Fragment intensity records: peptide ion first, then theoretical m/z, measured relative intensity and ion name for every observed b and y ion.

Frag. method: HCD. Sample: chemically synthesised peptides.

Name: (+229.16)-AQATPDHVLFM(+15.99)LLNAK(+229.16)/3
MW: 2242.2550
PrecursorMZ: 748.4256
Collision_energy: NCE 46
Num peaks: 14
301.21 110 b1
376.28 240 y1
429.27 240 b2
447.31 190 y2
475.75 519 b7++
500.30 350 b3
525.28 120 b8++
561.36 220 y3
581.82 40 b9++
601.35 599 b4
674.44 130 y4
787.52 60 y5
813.43 999 b6
950.49 60 b7

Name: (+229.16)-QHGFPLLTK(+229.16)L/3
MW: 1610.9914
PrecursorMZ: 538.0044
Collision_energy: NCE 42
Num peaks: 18
120.08 340 imm. F
132.10 20 y1
248.15 649 b2++
276.66 999 b3++
350.19 559 b4++
358.23 390 b1
398.72 70 b5++
455.26 30 b6++
489.36 330 y2
495.29 230 b2
552.31 739 b3
590.41 679 y3
699.38 629 b4
703.49 569 y4
796.43 20 b5
816.58 170 y5
909.51 30 b6
913.63 110 y6

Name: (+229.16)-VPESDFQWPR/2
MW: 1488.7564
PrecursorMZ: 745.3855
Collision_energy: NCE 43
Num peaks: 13
175.12 559 y1
272.17 549 y2
329.24 999 b1
458.25 120 y3
555.33 90 b3
586.31 70 y4
733.38 909 y5
757.39 529 b5
904.46 140 b6
935.44 210 y7
1032.52 80 b7
1064.48 80 y8
1161.53 679 y9

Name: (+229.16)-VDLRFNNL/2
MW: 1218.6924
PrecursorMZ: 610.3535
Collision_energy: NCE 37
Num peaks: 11
132.10 100 y1
246.14 140 y2
357.23 220 b4++
360.19 40 y3
430.76 330 b5++
487.78 999 b6++
544.81 609 b7++
713.45 230 b4
860.52 210 b5
974.56 330 b6
1088.60 50 b7

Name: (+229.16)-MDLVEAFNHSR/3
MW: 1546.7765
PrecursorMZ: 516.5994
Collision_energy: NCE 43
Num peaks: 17
175.12 100 y1
200.11 30 y3++
257.13 20 y4++
262.15 110 y2
330.66 20 y5++
361.21 50 b1
366.18 20 y6++
399.21 90 y3
476.24 999 b2
513.25 150 y4
589.32 519 b3
660.32 100 y5
688.39 190 b4
731.36 110 y6
817.43 110 b5
860.40 90 y7
888.47 20 b6

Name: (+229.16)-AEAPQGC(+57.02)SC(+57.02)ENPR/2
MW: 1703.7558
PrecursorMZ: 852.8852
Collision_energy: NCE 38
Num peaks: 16
175.12 100 y1
272.17 280 y2
301.21 430 b1
386.21 240 y3
430.25 999 b2
501.29 789 b3
602.75 90 y10++
726.40 170 b5
762.32 140 y6
783.42 170 b6
979.37 190 y8
1030.48 110 b8
1204.48 799 y10
1275.52 320 y11
1404.56 90 y12
1433.60 130 b11

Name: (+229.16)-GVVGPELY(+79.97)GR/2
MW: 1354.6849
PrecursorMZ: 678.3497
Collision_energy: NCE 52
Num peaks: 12
175.12 390 y1
232.14 200 y2
287.19 999 b1
386.26 829 b2
475.17 90 y3
485.33 350 b3
542.35 639 b4
588.25 140 y4
768.45 150 b6
814.35 40 y6
871.37 30 y7
970.44 20 y8

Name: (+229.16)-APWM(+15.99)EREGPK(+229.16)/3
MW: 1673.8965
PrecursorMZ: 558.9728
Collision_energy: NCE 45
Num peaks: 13
237.17 110 y2++
265.68 10 y3++
301.21 999 b1
376.28 290 y1
398.26 130 b2
408.25 120 y5++
472.77 60 y6++
473.33 280 y2
530.35 420 y3
584.34 290 b3
659.39 240 y4
731.37 20 b4
944.54 20 y6

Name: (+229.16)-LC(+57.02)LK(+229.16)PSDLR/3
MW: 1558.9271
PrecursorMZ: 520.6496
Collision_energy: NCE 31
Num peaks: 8
175.12 30 y1
288.20 579 y2
343.25 10 b1
487.32 70 b4++
587.31 10 y5
609.35 10 y8++
636.87 999 b7++
693.41 30 b8++

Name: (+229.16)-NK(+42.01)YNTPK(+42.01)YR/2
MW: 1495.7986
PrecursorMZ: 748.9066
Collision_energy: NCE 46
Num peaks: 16
175.12 999 y1
338.18 220 y2
344.21 759 b1
446.74 30 b5++
495.27 20 b6++
508.29 40 y3
514.32 799 b2
605.34 310 y4
677.38 270 b3
706.39 60 y5
791.42 330 b4
820.43 60 y6
892.47 70 b5
983.49 50 y7
989.53 40 b6
1153.60 30 y8

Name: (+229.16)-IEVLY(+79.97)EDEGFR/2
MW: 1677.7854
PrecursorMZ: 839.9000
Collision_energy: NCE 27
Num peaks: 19
175.12 270 y1
343.25 310 b1
379.21 310 y3
472.30 330 b2
508.25 999 y4
571.37 170 b3
623.28 90 y5
684.45 150 b4
752.32 60 y6
927.48 80 b5
995.35 100 y7
1056.52 130 b6
1108.43 110 y8
1171.55 639 b7
1207.50 140 y9
1300.59 240 b8
1336.55 130 y10
1357.61 60 b9
1504.68 130 b10

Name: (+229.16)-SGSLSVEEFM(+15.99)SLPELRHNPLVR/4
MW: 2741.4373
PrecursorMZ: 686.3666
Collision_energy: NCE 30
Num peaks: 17
175.12 100 y1
461.26 100 b3
502.81 150 y8++
574.34 250 b4
575.65 100 y14+++
615.86 999 y10++
661.37 599 b5
672.40 250 y11++
715.91 799 y12++
760.44 450 b6
789.43 599 y13++
862.97 450 y14++
889.48 350 b7
927.49 350 y15++
992.01 300 y16++
1018.53 400 b8
1165.59 50 b9

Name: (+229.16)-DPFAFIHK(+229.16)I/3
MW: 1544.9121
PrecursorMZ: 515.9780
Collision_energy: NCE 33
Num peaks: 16
132.10 20 y1
313.71 809 y3++
345.20 240 b1
370.26 140 y4++
442.25 90 b2
443.79 70 y5++
489.36 829 y2
529.29 180 b7++
589.32 200 b3
601.37 180 y8++
626.42 959 y3
660.36 809 b4
739.50 170 y4
807.42 999 b5
886.57 50 y5
920.51 440 b6